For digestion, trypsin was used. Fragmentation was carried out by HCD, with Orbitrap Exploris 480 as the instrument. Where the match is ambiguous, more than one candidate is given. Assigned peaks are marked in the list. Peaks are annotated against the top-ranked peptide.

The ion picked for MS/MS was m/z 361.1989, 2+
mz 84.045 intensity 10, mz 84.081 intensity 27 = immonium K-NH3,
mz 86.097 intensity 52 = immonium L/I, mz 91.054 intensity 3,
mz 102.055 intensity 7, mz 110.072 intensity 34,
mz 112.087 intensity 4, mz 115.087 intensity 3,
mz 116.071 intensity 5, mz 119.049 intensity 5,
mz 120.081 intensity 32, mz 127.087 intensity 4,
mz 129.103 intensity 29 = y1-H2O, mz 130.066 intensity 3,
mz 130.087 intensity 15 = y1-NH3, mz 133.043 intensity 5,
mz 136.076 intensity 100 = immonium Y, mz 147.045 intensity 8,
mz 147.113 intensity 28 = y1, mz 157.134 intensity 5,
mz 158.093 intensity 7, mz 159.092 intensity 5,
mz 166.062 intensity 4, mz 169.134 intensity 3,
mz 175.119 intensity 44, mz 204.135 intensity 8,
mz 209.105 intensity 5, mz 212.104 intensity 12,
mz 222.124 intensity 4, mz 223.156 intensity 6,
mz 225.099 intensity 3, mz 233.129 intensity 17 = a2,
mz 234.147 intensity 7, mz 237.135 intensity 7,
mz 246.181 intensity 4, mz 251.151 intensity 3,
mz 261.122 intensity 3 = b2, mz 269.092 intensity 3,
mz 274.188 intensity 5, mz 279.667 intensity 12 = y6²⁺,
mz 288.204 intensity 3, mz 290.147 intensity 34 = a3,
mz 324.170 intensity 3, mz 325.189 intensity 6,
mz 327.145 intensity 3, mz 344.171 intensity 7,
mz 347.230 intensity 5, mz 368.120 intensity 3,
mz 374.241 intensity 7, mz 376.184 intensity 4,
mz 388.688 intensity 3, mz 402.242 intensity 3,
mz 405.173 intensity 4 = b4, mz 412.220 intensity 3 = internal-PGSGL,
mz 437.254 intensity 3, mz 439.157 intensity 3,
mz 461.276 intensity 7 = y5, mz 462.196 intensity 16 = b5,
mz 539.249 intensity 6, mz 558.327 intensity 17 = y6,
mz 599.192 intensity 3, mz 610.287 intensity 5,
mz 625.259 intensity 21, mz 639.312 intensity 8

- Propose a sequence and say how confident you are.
  - YPGSGLK | probable, 95%

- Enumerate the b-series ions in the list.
  b2, b4 and b5.

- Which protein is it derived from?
  Thioredoxin domain-containing protein (A0A8R2AM58), residues 187 to 193.

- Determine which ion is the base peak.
  m/z 136.076 is identified as immonium Y, representing the immonium ion of tyrosine.